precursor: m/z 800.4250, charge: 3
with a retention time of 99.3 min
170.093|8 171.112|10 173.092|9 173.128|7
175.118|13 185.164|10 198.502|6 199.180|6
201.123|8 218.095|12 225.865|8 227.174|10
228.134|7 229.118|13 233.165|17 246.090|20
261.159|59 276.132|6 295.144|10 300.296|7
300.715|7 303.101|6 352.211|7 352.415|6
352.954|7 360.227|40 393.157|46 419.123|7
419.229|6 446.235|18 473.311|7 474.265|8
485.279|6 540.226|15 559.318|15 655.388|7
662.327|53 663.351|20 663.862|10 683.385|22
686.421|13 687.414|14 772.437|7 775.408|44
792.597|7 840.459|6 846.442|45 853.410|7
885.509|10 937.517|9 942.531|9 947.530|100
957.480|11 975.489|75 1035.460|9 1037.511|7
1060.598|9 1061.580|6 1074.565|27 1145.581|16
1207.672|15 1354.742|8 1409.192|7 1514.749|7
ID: LFVIGGVAQGPSQAVEALCLRDGV
Posterior probability: 90%
PTMs: none
Elemental formula: C106H175N29O32S
Calculated monoisotopic mass: 2398.2679 Da
Taxon: Homo sapiens
Fragment matches:
  171.112 internal-IG
  201.123 internal-VE-CO
  228.134 internal-IGG
  229.118 internal-VE
  233.165 a2+
  261.159 b2+
  360.227 b3+
  446.235 y4+
  473.311 b4+
  559.318 y5+
  662.327 y6+
  686.421 b7+
  775.408 y7+
  846.442 y8+
  885.509 b9+
  942.531 b10+
  957.480 y9-H2O+
  975.489 y9+
  1074.565 y10+
  1145.581 y11+
  1514.749 y15+
Looks chimeric with: NMFFIPSGLAVFTR, charge 2, m/z 800.42; its peaks: y1+ 175.118, b2+ 246.090, b3+ 393.157, b4+ 540.226, y9+ 947.530, y11+ 1207.672, y12+ 1354.742

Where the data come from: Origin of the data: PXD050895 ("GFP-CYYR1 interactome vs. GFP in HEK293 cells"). Sample: Homo sapiens. Experimental condition: strain: HEK293; material: cell lysate; extract: GFP-Trap affinity pull-down. Digested with trypsin. Acquired on Q Exactive HF-X with HCD.